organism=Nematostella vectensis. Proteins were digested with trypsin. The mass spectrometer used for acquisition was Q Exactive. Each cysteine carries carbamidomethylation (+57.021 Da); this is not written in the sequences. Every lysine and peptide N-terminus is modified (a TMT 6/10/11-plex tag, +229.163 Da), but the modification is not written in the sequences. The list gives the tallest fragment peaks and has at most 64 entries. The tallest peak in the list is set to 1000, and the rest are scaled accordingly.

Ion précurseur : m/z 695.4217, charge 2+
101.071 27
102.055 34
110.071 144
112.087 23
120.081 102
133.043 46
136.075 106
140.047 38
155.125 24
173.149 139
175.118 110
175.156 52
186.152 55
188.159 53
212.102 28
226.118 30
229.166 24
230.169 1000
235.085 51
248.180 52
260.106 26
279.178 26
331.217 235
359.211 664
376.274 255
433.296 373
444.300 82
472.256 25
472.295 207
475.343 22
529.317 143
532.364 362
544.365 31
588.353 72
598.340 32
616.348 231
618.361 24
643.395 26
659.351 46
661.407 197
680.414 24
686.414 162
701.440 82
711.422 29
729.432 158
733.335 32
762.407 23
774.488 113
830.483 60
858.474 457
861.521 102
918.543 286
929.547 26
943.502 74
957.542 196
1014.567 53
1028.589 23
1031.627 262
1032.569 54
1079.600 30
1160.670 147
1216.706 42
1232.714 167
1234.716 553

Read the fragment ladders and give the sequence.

Precursor m/z 695.4217, charge 2+, neutral mass 1388.829 Da.

y series from the C-terminal end, starting value H2O + H+ (19.018):
y1 376.274: +357.256 = K(+229.16)
y2 433.296: +57.022 = G
y3 532.364: +99.068 = V
y4 661.407: +129.043 = E
y5 774.488: +113.081 = L/I
y6 861.521: +87.033 = S
y7 918.543: +57.022 = G
y8 1031.627: +113.084 = L/I
Remaining mass between the last y ion and MH+: 358.21 = E with the terminal +229.16

The b ladder begins at 1.007 (a proton) and is read from the N-terminus:
b1 359.211: +358.204 = E with the terminal +229.16
b2 472.295: +113.084 = L/I
b3 529.317: +57.022 = G
b4 616.348: +87.031 = S
b5 729.432: +113.084 = L/I
b6 858.474: +129.042 = E
b7 957.542: +99.068 = V
b8 1014.567: +57.025 = G
What is left from the last b ion to MH+ less water: 357.26 = K(+229.16)

The peptide that matches is ELGSLEVGK, with a calculated mass of 1388.828 Da. Note that the steps do not separate L from I.

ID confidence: 0.99
Peaks accounted for: 102.055: imm(E), 230.169: intact tag, 331.217: a1, 359.211: b1, 376.274: y1, 433.296: y2, 444.300: a2, 472.295: b2, 529.317: b3, 532.364: y3, 588.353: a4, 598.340: b4-H2O, 616.348: b4, 643.395: y4-H2O, 661.407: y4, 686.414: precursor-H2O^2, 701.440: a5, 711.422: b5-H2O, 729.432: b5, 774.488: y5, 830.483: a6, 858.474: b6, 861.521: y6, 918.543: y7, 929.547: a7, 957.542: b7, 1014.567: b8, 1031.627: y8